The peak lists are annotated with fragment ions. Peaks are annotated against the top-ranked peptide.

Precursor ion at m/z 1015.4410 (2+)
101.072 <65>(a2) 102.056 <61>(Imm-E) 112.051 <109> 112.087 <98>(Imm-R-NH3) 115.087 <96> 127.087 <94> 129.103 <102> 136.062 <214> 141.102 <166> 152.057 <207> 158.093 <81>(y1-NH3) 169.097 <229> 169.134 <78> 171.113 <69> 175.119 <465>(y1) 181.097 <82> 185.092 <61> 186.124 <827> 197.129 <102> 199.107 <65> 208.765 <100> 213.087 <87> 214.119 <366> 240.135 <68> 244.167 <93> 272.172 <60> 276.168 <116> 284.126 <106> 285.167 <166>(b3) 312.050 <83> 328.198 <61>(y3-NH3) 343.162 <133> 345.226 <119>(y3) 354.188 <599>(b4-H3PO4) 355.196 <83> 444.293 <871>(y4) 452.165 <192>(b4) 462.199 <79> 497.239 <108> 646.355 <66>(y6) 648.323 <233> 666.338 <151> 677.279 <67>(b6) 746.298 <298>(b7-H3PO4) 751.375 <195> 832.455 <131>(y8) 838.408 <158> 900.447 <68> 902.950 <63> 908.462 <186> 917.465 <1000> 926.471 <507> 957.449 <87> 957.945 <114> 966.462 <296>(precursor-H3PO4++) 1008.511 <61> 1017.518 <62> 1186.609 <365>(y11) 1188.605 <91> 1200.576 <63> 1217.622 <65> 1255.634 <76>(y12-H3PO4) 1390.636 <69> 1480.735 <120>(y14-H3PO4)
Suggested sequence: GARS(ph)PQS(ph)PQESVSDVGLR
Match probability: 99%
Other contenders: none
Modified residues: phosphorylation on S4 and phosphorylation on S7 | Theoretical neutral mass: 2028.8667 Da | Mass error: +0.4 ppm | Explained intensity: 37% | Bonds covered: 9 of 17 | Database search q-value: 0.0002 | Organism: Neurospora crassa

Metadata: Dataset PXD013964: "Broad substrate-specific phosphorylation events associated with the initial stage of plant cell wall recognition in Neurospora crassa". Sample source (organism): Neurospora crassa. The sample: strain: FGSC 2489; genotype: wild type; medium: Vogel's salts, pre-grown on 2% sucrose; treatment: glucomannodextrins; dose: 2 mM; time: 2 minute; extract: IMAC phosphopeptide enrichment. Enzyme used for proteolysis: trypsin. The instrument used was Q Exactive.